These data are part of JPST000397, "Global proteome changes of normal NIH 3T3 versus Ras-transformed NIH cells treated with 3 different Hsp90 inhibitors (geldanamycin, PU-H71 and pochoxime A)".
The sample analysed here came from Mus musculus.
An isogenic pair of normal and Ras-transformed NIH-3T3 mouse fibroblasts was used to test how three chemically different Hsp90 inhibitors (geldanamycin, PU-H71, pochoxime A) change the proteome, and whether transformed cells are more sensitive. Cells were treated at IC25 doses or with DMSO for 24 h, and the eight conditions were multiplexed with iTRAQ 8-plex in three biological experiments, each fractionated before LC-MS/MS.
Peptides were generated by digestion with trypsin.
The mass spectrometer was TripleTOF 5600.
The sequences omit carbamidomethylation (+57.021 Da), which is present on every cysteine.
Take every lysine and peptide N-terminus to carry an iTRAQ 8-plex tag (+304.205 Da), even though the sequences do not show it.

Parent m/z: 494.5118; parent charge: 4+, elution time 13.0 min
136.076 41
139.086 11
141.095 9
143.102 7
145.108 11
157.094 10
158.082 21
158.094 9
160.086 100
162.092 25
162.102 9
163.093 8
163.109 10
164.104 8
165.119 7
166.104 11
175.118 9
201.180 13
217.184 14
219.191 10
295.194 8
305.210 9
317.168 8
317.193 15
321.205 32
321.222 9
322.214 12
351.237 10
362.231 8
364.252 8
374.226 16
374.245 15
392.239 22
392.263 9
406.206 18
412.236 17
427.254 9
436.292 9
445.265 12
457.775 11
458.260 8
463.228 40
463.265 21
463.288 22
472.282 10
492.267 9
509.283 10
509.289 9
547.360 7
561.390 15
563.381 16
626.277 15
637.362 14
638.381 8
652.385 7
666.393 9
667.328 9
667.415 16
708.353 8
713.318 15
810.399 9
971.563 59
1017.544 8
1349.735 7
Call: SAPPTRGPPPSYGGSSR (99%)
PTMs: only the fixed ones
Elemental formula: C78[13C]7H135N26[15N]O27
Mass error: -2.3 ppm
Intensity explained: 33%
Bonds covered: 10 of 16
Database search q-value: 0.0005
Fragment matches: 136.076 Imm-Y | 158.094 y1-NH3 | 175.118 y1 | 305.210 cleaved tag | 364.252 a1 | 392.239 b1 | 406.206 y4 | 445.265 b2-H2O | 457.775 b6 2+ | 463.228 y5 | 463.288 b2 | 509.283 PPTRG internal | 626.277 y6 | 708.353 y14 2+ | 713.318 y7 | 971.563 b7 | 1349.735 b11